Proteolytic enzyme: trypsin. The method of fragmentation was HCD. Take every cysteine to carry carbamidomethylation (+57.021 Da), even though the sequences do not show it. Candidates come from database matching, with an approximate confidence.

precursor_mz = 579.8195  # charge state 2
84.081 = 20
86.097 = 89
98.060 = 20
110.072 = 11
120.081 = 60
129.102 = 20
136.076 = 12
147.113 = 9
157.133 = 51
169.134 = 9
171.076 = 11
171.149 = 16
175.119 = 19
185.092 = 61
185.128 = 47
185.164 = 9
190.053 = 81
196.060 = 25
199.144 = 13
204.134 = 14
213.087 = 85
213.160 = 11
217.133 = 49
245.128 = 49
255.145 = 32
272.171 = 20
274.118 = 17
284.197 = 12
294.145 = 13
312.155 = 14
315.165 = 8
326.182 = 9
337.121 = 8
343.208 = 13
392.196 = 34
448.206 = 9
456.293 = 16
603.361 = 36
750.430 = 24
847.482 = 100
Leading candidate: DPVPFFLAPR
Est. probability: 99%
Elemental formula: C57H83N13O13 | Calculated monoisotopic mass: 1157.6233 Da | Precursor mass error: +1.0 ppm | Share of listed intensity explained: 71% | Measured neutral mass: 1157.624 Da
Fragment matches: 86.097 = immonium L/I, 120.081 = immonium F, 157.133 = internal-LA-28, 175.119 = y1, 185.092 = a2, 185.128 = internal-LA, 213.087 = b2, 217.133 = internal-PF-28, 245.128 = internal-PF, 255.145 = y2-17, 272.171 = y2, 294.145 = b3-18, 312.155 = b3, 326.182 = y3-17, 343.208 = y3, 392.196 = internal-PFF, 456.293 = y4, 603.361 = y5, 750.430 = y6, 847.482 = y7